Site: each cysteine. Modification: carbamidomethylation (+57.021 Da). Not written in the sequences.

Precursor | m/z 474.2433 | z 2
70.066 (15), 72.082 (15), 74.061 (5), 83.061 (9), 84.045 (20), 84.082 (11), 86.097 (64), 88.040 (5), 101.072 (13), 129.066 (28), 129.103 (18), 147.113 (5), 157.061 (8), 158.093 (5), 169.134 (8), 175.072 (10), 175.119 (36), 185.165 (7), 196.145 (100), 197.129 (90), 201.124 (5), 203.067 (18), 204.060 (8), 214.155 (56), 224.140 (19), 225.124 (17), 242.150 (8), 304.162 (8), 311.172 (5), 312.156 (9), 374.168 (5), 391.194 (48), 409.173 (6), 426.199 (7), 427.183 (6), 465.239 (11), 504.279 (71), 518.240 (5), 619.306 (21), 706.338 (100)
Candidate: QISDLSER, probability 99%
Modifications: none; Theoretical neutral mass: 946.4720 Da; Backbone bonds with an ion: 6 of 7; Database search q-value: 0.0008; Measured neutral mass: 946.472 Da; Stretches of unproven order: Q1-I2
What each peak is: 84.045 -> imm. E-H2O, 86.097 -> imm. L/I, 88.040 -> imm. D, 101.072 -> a1, 158.093 -> y1-NH3, 175.072 -> internal-SD-CO, 175.119 -> y1, 201.124 -> internal-IS, 203.067 -> internal-SD, 214.155 -> a2, 224.140 -> b2-H2O, 225.124 -> b2-NH3, 242.150 -> b2, 304.162 -> y2, 311.172 -> b3-H2O, 312.156 -> b3-NH3, 374.168 -> y3-NH3, 391.194 -> y3, 426.199 -> b4-H2O, 427.183 -> b4-NH3, 465.239 -> precursor-H2O^2+, 504.279 -> y4, 619.306 -> y5, 706.338 -> y6

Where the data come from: Cleaved with trypsin. Run on Q Exactive.